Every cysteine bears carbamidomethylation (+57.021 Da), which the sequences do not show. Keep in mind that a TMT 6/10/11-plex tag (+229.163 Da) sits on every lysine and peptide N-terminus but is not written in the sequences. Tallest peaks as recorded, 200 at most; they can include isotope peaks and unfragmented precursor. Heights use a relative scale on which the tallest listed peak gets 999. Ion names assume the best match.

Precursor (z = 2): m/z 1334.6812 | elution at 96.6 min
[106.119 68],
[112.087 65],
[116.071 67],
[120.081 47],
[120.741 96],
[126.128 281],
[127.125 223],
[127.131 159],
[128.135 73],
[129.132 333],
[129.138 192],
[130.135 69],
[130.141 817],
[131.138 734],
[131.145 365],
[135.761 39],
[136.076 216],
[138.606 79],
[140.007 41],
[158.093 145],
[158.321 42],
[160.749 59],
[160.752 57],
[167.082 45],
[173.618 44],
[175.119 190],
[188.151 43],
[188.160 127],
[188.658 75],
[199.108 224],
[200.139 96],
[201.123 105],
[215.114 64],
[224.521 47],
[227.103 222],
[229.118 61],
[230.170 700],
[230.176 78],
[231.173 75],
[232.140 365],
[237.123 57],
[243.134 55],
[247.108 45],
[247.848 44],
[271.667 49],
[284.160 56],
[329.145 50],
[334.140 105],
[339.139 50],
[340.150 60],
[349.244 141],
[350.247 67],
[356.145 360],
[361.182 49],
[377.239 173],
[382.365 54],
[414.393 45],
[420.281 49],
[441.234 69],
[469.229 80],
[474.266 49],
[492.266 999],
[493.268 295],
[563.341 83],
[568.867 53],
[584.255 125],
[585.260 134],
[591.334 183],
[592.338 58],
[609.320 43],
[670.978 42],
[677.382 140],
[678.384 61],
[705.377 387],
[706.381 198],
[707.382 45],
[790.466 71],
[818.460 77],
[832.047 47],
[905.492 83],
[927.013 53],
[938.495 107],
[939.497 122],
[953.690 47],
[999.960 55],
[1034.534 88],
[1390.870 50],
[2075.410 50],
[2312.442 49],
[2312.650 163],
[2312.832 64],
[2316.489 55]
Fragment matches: imm(R-NH3) 112.087, imm(F) 120.081, tag reporter 126.128, tag reporter 127.125, tag reporter 127.131, tag reporter 128.135, tag reporter 129.132, tag reporter 129.138, tag reporter 130.135, tag reporter 130.141, tag reporter 131.138, tag reporter 131.145, imm(Y) 136.076, y1-NH3 158.093, y1 175.119, internal PE-CO 199.108, internal IS 201.123, y2-NH3 215.114, internal PE 227.103, internal ID 229.118, intact tag 230.170, intact tag iso1 231.173, y2 232.140, internal EL 243.134, internal DVN 329.145, a1 349.244, a1 iso1 350.247, internal PEE 356.145, y3 361.182, b1 377.239, internal ELPE 469.229, y4 474.266, b2 492.266, b2 iso1 493.268, a3 563.341, internal PEEID 584.255, b3 591.334, b3 iso1 592.338, a4 677.382, a4 iso1 678.384, b4 705.377, b4 iso1 706.381, b4 iso2 707.382, a5 790.466, b5 818.460, b6 905.492, y8 938.495, y8 iso1 939.497, b7 1034.534
Best match: FDVNISELPEEIDLSTYIEGR
How sure: 0.99
PTMs: only the fixed ones
Elemental formula: C116[13C]4H187N26[15N]O41
Cleavages seen: 12 of 20
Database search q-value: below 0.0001
Organism: Drosophila melanogaster
Order not shown by the fragments: L8-D13, L14-Y17

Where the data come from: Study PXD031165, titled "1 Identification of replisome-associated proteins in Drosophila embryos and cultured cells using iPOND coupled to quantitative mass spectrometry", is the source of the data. The sample derives from Drosophila melanogaster. Recorded for this sample: material: whole embryos; time: 3-5 h after egg laying (post-MZT); extract: iPOND streptavidin pull-down of EdU-labelled nascent chromatin; multiplexed conditions: EdU pulse and thymidine chase replicates. Proteolysis was carried out with trypsin. The experiment used HCD for fragmentation.